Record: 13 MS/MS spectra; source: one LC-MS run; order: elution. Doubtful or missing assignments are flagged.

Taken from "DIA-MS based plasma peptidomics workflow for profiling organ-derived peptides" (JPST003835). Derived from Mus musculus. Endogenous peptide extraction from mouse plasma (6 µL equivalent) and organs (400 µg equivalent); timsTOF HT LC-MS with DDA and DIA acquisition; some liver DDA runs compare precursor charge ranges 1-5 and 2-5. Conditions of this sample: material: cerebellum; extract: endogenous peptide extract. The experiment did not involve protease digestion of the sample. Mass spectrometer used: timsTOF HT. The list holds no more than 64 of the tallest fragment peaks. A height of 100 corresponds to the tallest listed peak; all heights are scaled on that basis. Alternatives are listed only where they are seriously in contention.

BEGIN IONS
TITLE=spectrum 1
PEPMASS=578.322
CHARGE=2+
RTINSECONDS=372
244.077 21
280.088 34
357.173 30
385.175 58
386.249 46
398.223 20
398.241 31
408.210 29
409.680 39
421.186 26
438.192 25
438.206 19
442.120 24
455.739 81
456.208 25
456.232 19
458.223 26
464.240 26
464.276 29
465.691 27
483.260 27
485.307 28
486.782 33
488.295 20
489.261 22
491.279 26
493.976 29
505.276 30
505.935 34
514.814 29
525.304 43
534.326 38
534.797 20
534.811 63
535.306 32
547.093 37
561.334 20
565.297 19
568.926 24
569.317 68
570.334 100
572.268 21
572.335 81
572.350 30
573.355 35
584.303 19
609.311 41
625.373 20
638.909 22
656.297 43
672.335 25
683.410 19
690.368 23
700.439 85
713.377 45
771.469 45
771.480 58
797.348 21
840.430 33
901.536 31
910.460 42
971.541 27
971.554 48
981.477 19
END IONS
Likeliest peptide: SPAEAKSPAAVK - 0.99
Mods: none | Formula: C50H86N14O17 | Neutral mass: 1154.629 Da | Order not shown by the fragments: A3-E4, P8-A10
Labelled peaks: [(700.439, "y7"), (455.739, "b10++"), (572.335, "y6"), (569.317, "precursor-H2O++"), (534.811, "y11++"), (385.175, "b4"), (971.554, "y10"), (771.469, "y8"), (910.460, "b10"), (505.276, "b11++"), (485.307, "y5"), (438.192, "b5-H2O"), (456.208, "b5"), (584.303, "b6"), (683.410, "y7-NH3")]

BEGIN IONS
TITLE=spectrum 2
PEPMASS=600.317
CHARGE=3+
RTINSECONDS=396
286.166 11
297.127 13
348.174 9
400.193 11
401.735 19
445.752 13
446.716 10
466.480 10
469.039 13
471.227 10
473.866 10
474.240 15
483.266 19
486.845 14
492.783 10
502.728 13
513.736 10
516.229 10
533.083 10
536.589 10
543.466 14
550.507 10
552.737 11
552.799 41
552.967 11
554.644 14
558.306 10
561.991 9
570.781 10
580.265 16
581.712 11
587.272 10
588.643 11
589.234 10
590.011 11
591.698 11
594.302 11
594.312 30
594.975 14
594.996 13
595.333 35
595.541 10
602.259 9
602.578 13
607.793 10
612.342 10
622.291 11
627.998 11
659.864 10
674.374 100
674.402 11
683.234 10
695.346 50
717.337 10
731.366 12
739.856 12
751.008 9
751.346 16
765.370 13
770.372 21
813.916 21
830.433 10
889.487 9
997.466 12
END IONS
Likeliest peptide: AGRPTPDSQSKPSETLK - 0.90
Mods: none | Formula: C75H127N23O28 | Neutral mass: 1797.929 Da | Order not shown by the fragments: A1-T5, P6-D7, S8-Q9, P12-T15, L16-K17
Labelled peaks: [(674.374, "y6"), (695.346, "b7"), (552.799, "y10++"), (594.312, "precursor-H2O+++"), (770.372, "b15++"), (401.735, "y7++"), (483.266, "b5"), (997.466, "b10"), (446.716, "b9-H2O++"), (889.487, "y8"), (348.174, "b7++")]

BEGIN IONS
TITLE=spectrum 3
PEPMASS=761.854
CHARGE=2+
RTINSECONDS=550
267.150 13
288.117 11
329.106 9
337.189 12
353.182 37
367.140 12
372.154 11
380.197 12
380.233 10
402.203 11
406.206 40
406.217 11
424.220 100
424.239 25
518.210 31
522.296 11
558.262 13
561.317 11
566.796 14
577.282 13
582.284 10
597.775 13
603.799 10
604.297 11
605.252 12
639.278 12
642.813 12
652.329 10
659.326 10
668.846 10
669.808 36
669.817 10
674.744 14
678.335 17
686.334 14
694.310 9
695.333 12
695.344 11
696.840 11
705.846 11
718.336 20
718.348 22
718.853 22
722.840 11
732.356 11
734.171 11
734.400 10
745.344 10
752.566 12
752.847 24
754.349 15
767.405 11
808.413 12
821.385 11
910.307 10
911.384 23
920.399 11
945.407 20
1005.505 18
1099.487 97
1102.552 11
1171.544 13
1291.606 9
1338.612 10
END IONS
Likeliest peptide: SPPAAPGPKDSPGETD - 0.99
Mods: none | Formula: C64H99N17O26 | Neutral mass: 1521.693 Da | Order not shown by the fragments: P3-A4, P6-G7, P8-D10, G13-T15
Labelled peaks: [(424.220, "b5"), (1099.487, "y11"), (406.206, "b5-H2O"), (353.182, "b4"), (669.808, "y14++"), (518.210, "y5"), (752.847, "precursor-H2O++"), (945.407, "y9"), (718.336, "y15++"), (1005.505, "b11"), (686.334, "b15-H2O++"), (695.333, "b15++"), (605.252, "y6"), (337.189, "internal PPAA"), (288.117, "internal GET"), (1102.552, "b12"), (582.284, "internal PGPKDS"), (1338.612, "y14")]

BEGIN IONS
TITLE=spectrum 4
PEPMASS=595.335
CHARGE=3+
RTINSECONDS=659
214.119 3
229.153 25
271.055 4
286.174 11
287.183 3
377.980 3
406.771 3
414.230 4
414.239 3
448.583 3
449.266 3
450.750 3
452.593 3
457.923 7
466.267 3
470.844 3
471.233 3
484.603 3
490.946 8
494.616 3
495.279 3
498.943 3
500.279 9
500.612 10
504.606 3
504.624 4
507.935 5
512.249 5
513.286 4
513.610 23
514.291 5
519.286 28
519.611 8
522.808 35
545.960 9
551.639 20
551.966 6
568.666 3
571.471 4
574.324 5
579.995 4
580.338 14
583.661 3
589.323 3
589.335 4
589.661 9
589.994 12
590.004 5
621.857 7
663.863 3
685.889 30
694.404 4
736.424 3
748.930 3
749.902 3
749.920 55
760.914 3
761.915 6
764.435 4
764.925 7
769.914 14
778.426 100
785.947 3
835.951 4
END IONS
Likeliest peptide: NVKKRRFDPTQQGPI - 0.90
Mods: none | Formula: C78H130N26O22 | Neutral mass: 1782.983 Da | Order not shown by the fragments: N1-V2, K3-D8, P9-T10, P14-I15
Labelled peaks: [(778.426, "b13++"), (749.920, "b12++"), (522.808, "b8++"), (685.889, "b11++"), (229.153, "y2"), (769.914, "b13-NH3++"), (589.994, "precursor-NH3+++ isotope"), (286.174, "y3"), (589.661, "precursor-NH3+++"), (621.857, "b10++"), (514.291, "b8-NH3++"), (512.249, "internal PTQQG"), (589.335, "precursor-H2O+++"), (785.947, "y13++"), (414.239, "y4"), (214.119, "b2")]

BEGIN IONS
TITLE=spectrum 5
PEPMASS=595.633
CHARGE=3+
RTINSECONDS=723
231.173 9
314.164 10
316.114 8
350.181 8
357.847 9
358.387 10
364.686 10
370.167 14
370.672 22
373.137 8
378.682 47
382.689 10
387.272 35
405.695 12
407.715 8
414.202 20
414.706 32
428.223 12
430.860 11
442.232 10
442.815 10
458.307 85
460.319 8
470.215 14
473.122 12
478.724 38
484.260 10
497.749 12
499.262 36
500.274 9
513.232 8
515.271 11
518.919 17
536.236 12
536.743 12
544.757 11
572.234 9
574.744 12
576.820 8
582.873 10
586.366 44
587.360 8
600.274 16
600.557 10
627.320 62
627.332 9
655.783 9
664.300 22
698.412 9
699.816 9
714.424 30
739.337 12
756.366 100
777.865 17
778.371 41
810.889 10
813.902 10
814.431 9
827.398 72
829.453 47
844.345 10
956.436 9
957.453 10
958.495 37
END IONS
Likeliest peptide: ARAEAQEAEDQQARVL - 0.99
Mods: none | Formula: C72H121N25O28 | Neutral mass: 1783.877 Da | Order not shown by the fragments: A1-E4, V15-L16
Labelled peaks: [(756.366, "b7"), (458.307, "y4"), (827.398, "b8"), (627.320, "b6"), (378.682, "b7++"), (829.453, "y7"), (586.366, "y5"), (478.724, "b9++"), (958.495, "y8"), (499.262, "b5"), (387.272, "y3"), (714.424, "y6"), (664.300, "b12++"), (414.202, "b8++"), (777.865, "b14++"), (600.274, "b11++"), (470.215, "b9-NH3++"), (370.167, "b7-NH3++"), (536.743, "b10++ isotope"), (536.236, "b10++"), (405.695, "b8-NH3++"), (428.223, "b4"), (739.337, "b7-NH3"), (515.271, "y9++"), (314.164, "b6++"), (484.260, "internal QQAR"), (655.783, "b12-NH3++"), (956.436, "b9"), (699.816, "b13++"), (231.173, "y2"), (316.114, "internal AED"), (373.137, "internal EDQ")]

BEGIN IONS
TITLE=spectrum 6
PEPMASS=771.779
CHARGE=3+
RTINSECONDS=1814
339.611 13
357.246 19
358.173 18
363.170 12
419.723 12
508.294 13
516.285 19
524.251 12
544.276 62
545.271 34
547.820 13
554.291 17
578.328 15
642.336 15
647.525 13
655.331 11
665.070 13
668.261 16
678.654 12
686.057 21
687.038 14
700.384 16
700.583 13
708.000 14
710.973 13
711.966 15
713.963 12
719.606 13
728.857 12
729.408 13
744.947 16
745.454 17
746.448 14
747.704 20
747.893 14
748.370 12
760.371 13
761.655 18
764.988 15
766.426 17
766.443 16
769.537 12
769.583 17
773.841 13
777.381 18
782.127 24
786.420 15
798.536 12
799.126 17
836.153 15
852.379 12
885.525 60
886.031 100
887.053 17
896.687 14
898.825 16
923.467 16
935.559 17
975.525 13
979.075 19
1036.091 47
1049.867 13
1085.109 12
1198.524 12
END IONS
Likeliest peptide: NKDSVPLAPAKAQSPLLPEPLK - 0.60
Neutral mass: 2312.315 Da
Labelled peaks: [(886.031, "y17++ isotope"), (544.276, "b5"), (885.525, "y17++"), (1036.091, "y20++"), (357.246, "y3"), (358.173, "b3"), (745.454, "y14++ isotope"), (744.947, "y14++"), (975.525, "b10-H2O")]

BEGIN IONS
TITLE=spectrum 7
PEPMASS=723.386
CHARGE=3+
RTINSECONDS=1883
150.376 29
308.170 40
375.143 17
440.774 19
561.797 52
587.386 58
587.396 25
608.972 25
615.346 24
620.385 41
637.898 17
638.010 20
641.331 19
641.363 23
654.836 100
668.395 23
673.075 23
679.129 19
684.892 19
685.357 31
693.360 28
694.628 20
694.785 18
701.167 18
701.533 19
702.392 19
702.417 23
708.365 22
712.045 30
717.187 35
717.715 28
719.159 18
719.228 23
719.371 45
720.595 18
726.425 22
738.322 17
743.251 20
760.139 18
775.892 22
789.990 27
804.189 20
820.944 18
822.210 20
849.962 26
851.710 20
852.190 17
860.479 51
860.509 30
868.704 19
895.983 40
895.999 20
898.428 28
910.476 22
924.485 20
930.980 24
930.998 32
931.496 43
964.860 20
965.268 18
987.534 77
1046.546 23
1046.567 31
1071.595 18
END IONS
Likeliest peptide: GHLAKIYAMHWGTDSRLLV - 0.90
Mods: none | Formula: C99H154N28O25S | Neutral mass: 2167.136 Da | Order not shown by the fragments: G1-H2, A4-I6, A8-H10, G12-T13, S15-V19
Labelled peaks: [(654.836, "b11++"), (987.534, "y17++"), (587.386, "y5"), (561.797, "b10++"), (860.479, "y8"), (931.496, "y16++ isotope"), (620.385, "b6"), (308.170, "b3"), (930.998, "y16++"), (1046.567, "y9"), (717.715, "precursor-NH3+++"), (693.360, "y12++"), (702.417, "y6")]

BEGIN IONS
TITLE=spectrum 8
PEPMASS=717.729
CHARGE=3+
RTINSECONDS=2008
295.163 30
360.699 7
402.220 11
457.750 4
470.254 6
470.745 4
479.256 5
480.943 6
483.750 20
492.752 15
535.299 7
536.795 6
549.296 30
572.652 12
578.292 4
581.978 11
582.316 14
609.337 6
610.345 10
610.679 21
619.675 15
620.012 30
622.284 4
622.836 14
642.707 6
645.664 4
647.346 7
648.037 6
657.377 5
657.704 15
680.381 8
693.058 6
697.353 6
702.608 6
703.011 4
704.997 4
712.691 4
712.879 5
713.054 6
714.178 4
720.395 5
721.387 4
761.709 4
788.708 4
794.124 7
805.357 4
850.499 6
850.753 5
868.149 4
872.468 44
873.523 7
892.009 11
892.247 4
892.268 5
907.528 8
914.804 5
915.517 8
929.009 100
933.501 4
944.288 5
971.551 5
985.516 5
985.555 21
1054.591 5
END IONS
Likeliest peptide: LRGGHAGATYIFGKSGGLILY - 0.90
Mods: none | Formula: C100H155N27O26 | Neutral mass: 2150.165 Da | Order not shown by the fragments: L1-A8, T9-Y10, K14-L18
Labelled peaks: [(929.009, "b19++"), (872.468, "b18++"), (295.163, "y2"), (549.296, "b11++"), (985.555, "b20++"), (483.750, "b10-H2O++"), (492.752, "b10++"), (622.836, "b12++"), (402.220, "b9-H2O++"), (907.528, "y9"), (360.699, "b8++"), (850.499, "y8"), (1054.591, "y10"), (720.395, "b8")]

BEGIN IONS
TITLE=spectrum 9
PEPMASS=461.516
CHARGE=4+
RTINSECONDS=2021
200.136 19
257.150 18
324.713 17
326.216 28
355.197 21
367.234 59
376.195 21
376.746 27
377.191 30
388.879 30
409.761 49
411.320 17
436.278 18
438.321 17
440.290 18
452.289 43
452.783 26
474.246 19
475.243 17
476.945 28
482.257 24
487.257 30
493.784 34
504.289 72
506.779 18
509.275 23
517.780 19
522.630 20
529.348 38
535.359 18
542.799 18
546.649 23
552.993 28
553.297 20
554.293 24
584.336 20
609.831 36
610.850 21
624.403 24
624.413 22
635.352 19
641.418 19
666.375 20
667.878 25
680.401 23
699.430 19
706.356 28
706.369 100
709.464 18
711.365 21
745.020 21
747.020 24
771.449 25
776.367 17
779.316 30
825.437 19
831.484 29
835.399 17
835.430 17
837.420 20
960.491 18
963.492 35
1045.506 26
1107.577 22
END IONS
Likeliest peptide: SLTPLILAAKEAMKSNR - 0.99
Mods: none | Formula: C80H143N23O24S | Neutral mass: 1842.035 Da | Order not shown by the fragments: S1-T3, P4-L5, A12-M13, S15-R17
Labelled peaks: [(706.369, "y6"), (504.289, "y4"), (609.831, "y11++"), (963.492, "y8"), (487.257, "y4-NH3"), (771.449, "y14++"), (482.257, "y8++"), (376.195, "y3"), (666.375, "y12++"), (553.297, "y10++"), (517.780, "y9++"), (835.399, "y7")]

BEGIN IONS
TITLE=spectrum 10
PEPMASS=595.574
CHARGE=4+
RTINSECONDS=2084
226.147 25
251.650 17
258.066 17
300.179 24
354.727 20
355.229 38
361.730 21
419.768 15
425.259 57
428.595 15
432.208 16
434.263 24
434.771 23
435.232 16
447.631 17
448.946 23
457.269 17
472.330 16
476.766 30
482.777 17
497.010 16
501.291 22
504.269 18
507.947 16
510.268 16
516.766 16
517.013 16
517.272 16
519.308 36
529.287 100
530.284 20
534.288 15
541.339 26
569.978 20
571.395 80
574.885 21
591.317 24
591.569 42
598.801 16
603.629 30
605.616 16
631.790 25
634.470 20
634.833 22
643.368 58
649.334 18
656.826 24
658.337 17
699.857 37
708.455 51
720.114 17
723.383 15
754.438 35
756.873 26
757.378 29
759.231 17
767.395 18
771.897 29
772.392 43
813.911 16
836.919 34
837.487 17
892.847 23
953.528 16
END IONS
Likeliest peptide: PRQFPKLNMSDLDEHVRLLA - 0.90
Mods: none | Formula: C105H171N31O30S | Neutral mass: 2378.267 Da | Order not shown by the fragments: P1-F4, P5-K6, M9-L12, R17-A20
Labelled peaks: [(529.287, "b4"), (571.395, "y5"), (425.259, "b7-H2O++"), (708.455, "y6"), (772.392, "b13++ isotope"), (591.569, "precursor-NH3++++ isotope"), (699.857, "y12++"), (754.438, "b6"), (476.766, "y8++"), (603.629, "b15+++"), (757.378, "y13++ isotope"), (771.897, "b13++"), (756.873, "y13++"), (591.317, "precursor-NH3++++"), (434.263, "b7++"), (501.291, "a4"), (354.727, "y6++"), (649.334, "b11-NH3++"), (482.777, "b8-NH3++"), (837.487, "y7"), (472.330, "y4")]

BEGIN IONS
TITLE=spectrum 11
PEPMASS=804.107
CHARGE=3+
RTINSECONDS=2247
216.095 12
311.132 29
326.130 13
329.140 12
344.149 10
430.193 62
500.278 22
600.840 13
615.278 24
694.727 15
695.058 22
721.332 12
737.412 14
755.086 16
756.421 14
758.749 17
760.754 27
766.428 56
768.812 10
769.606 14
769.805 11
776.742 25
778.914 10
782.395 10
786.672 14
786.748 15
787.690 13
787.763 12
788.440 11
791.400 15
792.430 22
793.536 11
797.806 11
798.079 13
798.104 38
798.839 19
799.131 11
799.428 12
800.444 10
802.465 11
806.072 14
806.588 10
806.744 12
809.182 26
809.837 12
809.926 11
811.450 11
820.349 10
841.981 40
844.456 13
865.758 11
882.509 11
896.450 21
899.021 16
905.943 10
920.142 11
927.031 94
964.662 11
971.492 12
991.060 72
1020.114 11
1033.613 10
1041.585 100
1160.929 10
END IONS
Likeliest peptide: (+42.01)-ASQTQGIQQLLQAEKRAAEKVA - 0.90
Mods: acetylation on the N-terminus | Formula: C102H176N32O35 | Neutral mass: 2409.299 Da | Order not shown by the fragments: Q8-L11, Q12-A22
Labelled peaks: [(1041.585, "y19++"), (927.031, "y17++"), (991.060, "y18++"), (430.193, "b4"), (766.428, "y21+++"), (841.981, "y15++"), (798.104, "precursor-H2O+++"), (311.132, "b3-H2O"), (615.278, "b6"), (695.058, "y19+++ isotope"), (500.278, "y5-NH3"), (694.727, "y19+++"), (737.412, "y20+++"), (600.840, "y11++"), (329.140, "b3")]

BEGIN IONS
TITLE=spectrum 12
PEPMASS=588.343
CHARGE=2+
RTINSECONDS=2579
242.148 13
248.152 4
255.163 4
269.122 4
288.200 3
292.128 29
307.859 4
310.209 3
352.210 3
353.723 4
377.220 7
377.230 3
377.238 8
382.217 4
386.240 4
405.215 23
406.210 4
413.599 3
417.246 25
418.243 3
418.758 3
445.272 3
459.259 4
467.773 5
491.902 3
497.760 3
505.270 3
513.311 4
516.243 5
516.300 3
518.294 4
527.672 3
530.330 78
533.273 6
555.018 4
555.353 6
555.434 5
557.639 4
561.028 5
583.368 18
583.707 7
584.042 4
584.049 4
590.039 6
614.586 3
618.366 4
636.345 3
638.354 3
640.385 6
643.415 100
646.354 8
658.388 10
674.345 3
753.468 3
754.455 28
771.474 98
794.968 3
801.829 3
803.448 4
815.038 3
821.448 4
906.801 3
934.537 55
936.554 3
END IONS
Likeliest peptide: GALYQLIERI - 0.99
Mods: none | Formula: C54H90N14O15 | Neutral mass: 1174.671 Da | Order not shown by the fragments: G1-L3, R9-I10
Labelled peaks: [(643.415, "y5"), (771.474, "y6"), (530.330, "y4"), (934.537, "y7"), (292.128, "internal YQ"), (754.455, "y6-NH3"), (417.246, "y3"), (405.215, "b4"), (242.148, "b3"), (377.238, "y6-H2O++"), (646.354, "b6"), (377.220, "a4"), (533.273, "b5"), (516.243, "b5-NH3"), (467.773, "y7++"), (386.240, "y6++"), (618.366, "a6"), (459.259, "y7-NH3++"), (753.468, "y6-H2O"), (288.200, "y2")]

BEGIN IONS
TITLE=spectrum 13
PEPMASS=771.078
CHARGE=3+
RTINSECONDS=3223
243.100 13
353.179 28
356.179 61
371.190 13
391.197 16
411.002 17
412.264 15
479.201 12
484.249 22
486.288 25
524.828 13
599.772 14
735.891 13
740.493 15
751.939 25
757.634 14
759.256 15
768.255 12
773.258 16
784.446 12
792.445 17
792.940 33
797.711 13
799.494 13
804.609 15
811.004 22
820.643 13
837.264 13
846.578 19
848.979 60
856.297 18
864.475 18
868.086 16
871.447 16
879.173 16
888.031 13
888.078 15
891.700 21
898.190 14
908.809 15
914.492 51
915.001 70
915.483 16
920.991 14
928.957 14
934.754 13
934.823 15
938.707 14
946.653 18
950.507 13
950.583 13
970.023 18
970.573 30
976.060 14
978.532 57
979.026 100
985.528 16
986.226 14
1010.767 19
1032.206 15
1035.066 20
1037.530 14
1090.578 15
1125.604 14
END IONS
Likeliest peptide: (+42.01)-AELQMLLEEEIPSGKRALIE - 0.90
Mods: acetylation on the N-terminus | Formula: C101H171N25O34S | Neutral mass: 2310.212 Da | Order not shown by the fragments: A1-E2, E8-I11, P12-E20
Labelled peaks: [(979.026, "y17++ isotope"), (915.001, "y16++ isotope"), (356.179, "b3"), (848.979, "y15++"), (978.532, "y17++"), (914.492, "y16++"), (970.573, "y9"), (484.249, "b4"), (1035.066, "y18++"), (970.023, "y17-NH3++"), (792.445, "y14++"), (1090.578, "y19-H2O++"), (735.891, "y13++"), (243.100, "b2")]